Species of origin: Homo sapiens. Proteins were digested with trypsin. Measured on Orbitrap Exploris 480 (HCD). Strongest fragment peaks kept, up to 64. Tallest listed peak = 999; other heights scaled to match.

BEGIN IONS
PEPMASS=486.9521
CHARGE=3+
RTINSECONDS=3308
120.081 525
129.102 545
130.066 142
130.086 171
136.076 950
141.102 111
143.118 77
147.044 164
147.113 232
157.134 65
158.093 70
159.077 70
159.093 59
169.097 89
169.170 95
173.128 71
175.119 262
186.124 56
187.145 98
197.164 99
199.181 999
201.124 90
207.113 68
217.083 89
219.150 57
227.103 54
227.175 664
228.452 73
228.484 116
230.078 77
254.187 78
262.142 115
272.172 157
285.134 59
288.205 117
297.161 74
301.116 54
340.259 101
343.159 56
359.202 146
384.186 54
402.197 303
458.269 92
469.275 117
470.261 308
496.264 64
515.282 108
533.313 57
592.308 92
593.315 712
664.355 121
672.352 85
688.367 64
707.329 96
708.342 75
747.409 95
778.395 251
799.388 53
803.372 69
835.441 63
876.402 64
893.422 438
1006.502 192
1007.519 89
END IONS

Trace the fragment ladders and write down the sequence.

The precursor m/z of 486.9521 at charge 3+ translates to a neutral mass of 1457.834 Da.

From a start of water plus a proton (19.018), the y ions read from the C-terminal end:
y1 175.119: +156.101 = R
y2 272.172: +97.053 = P
y4 496.264: +224.092 = a gap (could be H + S, in either order)
y5 593.315: +97.051 = P
y6 664.355: +71.040 = A
y7 778.395: +114.040 = N
y8 893.422: +115.027 = D
y9 1006.502: +113.080 = L/I
The gap from the last y ion to the whole peptide (MH+) is 452.34, which corresponds to a stretch of undetermined residues

The b series goes from the N-terminus, and its starting value is a proton (1.007):
b2 227.175: +226.168 = maybe L/I + L/I
b3 340.259: +113.084 = L/I

Joining the ladders at b 340.259 and y 1006.502: 113.09 = L/I

From these steps alone: [226.168]LLLDNAP[224.092]PR. L is written for L/I.

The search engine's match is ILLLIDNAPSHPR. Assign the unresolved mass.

The gap of 226.168 is IL, calculated 226.168.
The gap of 224.092 is SH, calculated 224.091.
Whole peptide: calculated 1457.835 Da, measured 1457.834.

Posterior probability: 0.98
Labelled peaks: 158.093: y1-NH3, 175.119: y1, 199.181: a2, 227.175: b2, 272.172: y2, 297.161: y5++, 301.116: int. DNA, 340.259: b3, 343.159: int. IDN, 496.264: y4, 593.315: y5, 664.355: y6, 778.395: y7, 876.402: y8-NH3, 893.422: y8, 1006.502: y9